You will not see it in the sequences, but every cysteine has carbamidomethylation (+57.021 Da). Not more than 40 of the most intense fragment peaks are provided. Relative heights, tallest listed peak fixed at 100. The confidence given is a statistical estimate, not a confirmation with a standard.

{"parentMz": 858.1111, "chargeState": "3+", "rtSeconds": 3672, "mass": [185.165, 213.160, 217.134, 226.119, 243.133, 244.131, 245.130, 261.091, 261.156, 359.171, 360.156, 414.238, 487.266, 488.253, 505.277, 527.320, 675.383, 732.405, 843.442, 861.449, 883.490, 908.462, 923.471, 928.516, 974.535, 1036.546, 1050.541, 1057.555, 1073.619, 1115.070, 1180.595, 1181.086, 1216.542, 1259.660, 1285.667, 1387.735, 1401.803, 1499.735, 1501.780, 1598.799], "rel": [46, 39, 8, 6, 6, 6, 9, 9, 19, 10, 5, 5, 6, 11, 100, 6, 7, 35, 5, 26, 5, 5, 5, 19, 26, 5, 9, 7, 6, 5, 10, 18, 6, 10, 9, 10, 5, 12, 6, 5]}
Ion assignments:
261.156  y2 +NK
505.277  y4 +PF
675.383  y6 +GI
732.405  y7 +G
861.449  y8 +E
974.535  y9 +L
1073.619  y10 +V
1259.660  y12 +DA
1387.735  y13 +K
1050.541  y18++
1115.070  y19++ +E
1180.595  y20++ +M
213.160  b2 +VL
1499.735  b12
1598.799  b13 +V
244.131  y2-NH3
487.266  y4-H2O
488.253  y4-NH3
843.442  y8-H2O
185.165  a2
243.133  internal LE
245.130  internal LM
261.091  internal ME
359.171  internal PFN
414.238  internal KDAV
Assignment: VLMESWYYLKDAVLEGGIPFNK, probability 0.99
Mods: none; Precursor mass error: +1.2 ppm; Explained intensity: 79%; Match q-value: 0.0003; Observed mass: 2571.311 Da; Residues whose order the peaks leave open: V1-L2, S5-L9, D11-A12, G17-I18, P19-F20, N21-K22

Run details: Proteins were proteolysed with trypsin. The mass spectrometer used for acquisition was Q Exactive HF.